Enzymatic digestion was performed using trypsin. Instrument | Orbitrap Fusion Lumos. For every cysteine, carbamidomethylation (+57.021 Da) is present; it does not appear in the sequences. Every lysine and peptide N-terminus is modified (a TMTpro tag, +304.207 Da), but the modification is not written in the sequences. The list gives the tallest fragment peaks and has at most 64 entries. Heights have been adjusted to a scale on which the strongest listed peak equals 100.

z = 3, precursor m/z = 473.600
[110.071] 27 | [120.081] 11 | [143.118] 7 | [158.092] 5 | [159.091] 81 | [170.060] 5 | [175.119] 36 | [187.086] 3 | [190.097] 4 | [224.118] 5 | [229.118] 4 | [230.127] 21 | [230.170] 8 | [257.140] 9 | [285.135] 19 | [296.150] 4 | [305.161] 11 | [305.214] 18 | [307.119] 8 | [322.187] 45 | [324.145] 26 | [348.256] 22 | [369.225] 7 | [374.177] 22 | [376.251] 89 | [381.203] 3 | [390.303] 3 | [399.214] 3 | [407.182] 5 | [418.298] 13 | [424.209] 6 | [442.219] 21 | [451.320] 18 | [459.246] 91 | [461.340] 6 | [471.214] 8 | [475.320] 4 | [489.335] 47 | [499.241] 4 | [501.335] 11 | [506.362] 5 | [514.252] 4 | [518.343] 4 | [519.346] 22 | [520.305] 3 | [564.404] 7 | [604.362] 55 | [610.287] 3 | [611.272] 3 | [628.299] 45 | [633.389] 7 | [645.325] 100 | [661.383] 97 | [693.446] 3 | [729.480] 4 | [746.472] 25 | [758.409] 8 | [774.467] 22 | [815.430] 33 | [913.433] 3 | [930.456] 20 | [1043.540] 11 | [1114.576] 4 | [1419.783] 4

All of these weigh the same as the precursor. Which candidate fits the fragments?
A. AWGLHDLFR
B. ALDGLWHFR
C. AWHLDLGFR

Option B.

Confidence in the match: very strong
Annotation: immonium H 110.071, immonium F 120.081, y1-NH3 158.092, immonium W 159.091, y1 175.119, int(LD) 229.118, y3(2+) 230.127, int(HF-CO) 257.140, int(HF) 285.135, int(WH-CO) 296.150, y2-NH3 305.161, whole tag 305.214, y2 322.187, int(WH) 324.145, a1 348.256, b1 376.251, y3-NH3 442.219, y3 459.246, a2 461.340, int(WHF) 471.214, b2 489.335, b3 604.362, y4-NH3 628.299, a4 633.389, y4 645.325, b4 661.383, a5 746.472, y5 758.409, b5 774.467, y6 815.430, y7-NH3 913.433, y7 930.456, y8 1043.540